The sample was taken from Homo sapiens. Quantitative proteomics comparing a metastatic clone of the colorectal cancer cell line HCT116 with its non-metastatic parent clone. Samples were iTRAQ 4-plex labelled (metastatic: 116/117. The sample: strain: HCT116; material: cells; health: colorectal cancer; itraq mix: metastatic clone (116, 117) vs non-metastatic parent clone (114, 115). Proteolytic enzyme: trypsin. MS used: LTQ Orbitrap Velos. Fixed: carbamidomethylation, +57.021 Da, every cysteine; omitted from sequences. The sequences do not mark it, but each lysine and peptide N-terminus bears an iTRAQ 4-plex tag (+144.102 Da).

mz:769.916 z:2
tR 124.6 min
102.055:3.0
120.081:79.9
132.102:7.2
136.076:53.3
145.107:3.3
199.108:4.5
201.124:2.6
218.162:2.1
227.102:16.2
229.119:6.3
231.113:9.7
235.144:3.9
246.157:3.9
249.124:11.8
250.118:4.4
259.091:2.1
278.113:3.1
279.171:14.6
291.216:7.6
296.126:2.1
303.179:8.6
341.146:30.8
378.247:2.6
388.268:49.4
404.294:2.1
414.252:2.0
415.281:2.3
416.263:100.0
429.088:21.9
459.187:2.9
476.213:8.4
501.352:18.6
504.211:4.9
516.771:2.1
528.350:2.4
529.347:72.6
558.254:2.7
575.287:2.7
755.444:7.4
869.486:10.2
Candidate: TGLIPENYVEFL (99%)
Modified residues: only the fixed ones
Elemental formula: C70[13C]3H111N14[15N]O21
Theoretical neutral mass: 1537.8150 Da
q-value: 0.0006
From protein: Rho GTPase-activating protein 26 (ARHGAP26, Q9UNA1)
Species: Homo sapiens
Observed mass: 1537.817 Da
Residues the ladder does not order: P5-E6, Y8-E10
Annotation:
102.055:3.0 [imm. E]
120.081:79.9 [imm. F]
132.102:7.2 [y1]
136.076:53.3 [imm. Y]
145.107:3.3 [?]
199.108:4.5 [PE-CO internal]
201.124:2.6 [VE-CO internal]
218.162:2.1 [a1]
227.102:16.2 [PE internal]
229.119:6.3 [VE internal]
231.113:9.7 [?]
235.144:3.9 [?]
246.157:3.9 [b1]
249.124:11.8 [?]
250.118:4.4 [NY-CO internal]
259.091:2.1 [?]
278.113:3.1 [NY internal]
279.171:14.6 [y2]
291.216:7.6 [?]
296.126:2.1 [?]
303.179:8.6 [b2]
341.146:30.8 [PEN internal]
378.247:2.6 [?]
388.268:49.4 [a3]
404.294:2.1 [?]
414.252:2.0 [?]
415.281:2.3 [?]
416.263:100.0 [b3]
429.088:21.9 [?]
459.187:2.9 [?]
476.213:8.4 [?]
501.352:18.6 [a4]
504.211:4.9 [PENY internal]
516.771:2.1 [?]
528.350:2.4 [?]
529.347:72.6 [b4]
558.254:2.7 [?]
575.287:2.7 [?]
755.444:7.4 [b6]
869.486:10.2 [b7]